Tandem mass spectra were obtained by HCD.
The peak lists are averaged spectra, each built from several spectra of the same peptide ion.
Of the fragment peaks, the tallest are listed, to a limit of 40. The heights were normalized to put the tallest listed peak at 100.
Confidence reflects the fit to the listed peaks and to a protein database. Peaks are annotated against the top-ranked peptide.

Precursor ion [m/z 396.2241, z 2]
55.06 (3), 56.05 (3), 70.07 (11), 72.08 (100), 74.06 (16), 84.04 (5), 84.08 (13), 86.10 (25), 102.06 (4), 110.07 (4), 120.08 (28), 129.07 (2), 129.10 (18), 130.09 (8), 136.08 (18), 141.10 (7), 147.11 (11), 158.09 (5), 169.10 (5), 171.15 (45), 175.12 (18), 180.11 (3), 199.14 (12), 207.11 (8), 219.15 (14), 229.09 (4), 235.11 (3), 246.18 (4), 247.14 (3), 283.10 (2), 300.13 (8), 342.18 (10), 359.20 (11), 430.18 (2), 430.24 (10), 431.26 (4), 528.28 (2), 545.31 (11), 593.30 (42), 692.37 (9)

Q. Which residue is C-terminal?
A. Arginine, i.e. R.

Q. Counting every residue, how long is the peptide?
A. 7 amino acid residues.

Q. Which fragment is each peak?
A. y_1 +R at 175.12 | y_3 +PS at 359.20 | y_4 +A at 430.24 | y_5 +Y at 593.30 | y_6 +V at 692.37 | b_2 +VV at 199.14 | y_1-NH3 at 158.09 | y_3-NH3 at 342.18 | y_4-NH3(2+) at 207.11 | a_2 at 171.15 | internal AP-CO at 141.10 | internal AP at 169.10 | internal YA at 235.11 | imm P at 70.07 | imm V at 72.08 | imm Y at 136.08

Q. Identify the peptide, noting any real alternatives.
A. {"VVYAPSR": "99%"}

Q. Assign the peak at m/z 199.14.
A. m/z 199.14 corresponds to b_2, i.e. the first 2 residues (VV), charge 1+.

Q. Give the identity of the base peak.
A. The signal at m/z 72.08 is annotated imm V: the immonium ion of valine.

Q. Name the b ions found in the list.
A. b2.

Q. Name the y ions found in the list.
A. y1, y3, y4, y5 and y6.